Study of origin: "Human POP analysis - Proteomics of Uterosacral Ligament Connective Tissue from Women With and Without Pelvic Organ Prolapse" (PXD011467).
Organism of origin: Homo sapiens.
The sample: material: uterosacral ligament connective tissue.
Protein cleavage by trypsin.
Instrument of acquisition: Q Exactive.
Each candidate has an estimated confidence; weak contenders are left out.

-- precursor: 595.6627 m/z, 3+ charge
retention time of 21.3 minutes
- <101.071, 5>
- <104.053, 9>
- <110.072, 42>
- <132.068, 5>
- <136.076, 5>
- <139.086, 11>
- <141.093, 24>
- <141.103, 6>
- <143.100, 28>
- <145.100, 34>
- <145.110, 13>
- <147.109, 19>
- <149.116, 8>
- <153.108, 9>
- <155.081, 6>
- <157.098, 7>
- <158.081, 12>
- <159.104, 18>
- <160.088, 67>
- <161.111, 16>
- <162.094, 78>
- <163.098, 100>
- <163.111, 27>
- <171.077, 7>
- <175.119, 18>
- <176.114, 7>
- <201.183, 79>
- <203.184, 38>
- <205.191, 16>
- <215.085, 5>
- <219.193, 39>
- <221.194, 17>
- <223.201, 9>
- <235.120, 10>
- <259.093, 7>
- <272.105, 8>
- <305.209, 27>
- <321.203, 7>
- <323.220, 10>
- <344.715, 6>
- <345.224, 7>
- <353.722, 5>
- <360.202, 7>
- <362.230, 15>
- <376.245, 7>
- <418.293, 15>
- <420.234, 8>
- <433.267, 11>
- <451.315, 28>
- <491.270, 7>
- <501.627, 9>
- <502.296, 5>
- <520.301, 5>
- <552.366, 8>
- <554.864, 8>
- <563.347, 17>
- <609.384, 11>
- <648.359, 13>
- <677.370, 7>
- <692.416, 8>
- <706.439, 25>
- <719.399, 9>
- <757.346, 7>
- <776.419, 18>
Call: [iTRAQ8plex]-GASQAGMTAPGTK[iTRAQ8plex]
Probability correct: 99%
Modifications: an iTRAQ 8-plex tag on the N-terminus and an iTRAQ 8-plex tag on K13; Formula: C61[13C]14H129N21[15N]2O24S; Intensity explained: 18%; Bonds covered: 10 of 12; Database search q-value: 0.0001; Protein: Calponin-1 (CNN1, P51911); Location: 213-225; Organism: Homo sapiens
Fragment annotation: y1 (451.32), tag ion (305.21), y4 (706.44), b6 (776.42), b1 (362.23), b4 (648.36), b2 (433.27), y3 (609.38), b5 (719.40), imm. M (104.05), y2 (552.37), y4-H2O++ (344.72), b3 (520.30), y4++ (353.72), b3-H2O (502.30), imm. Q (101.07)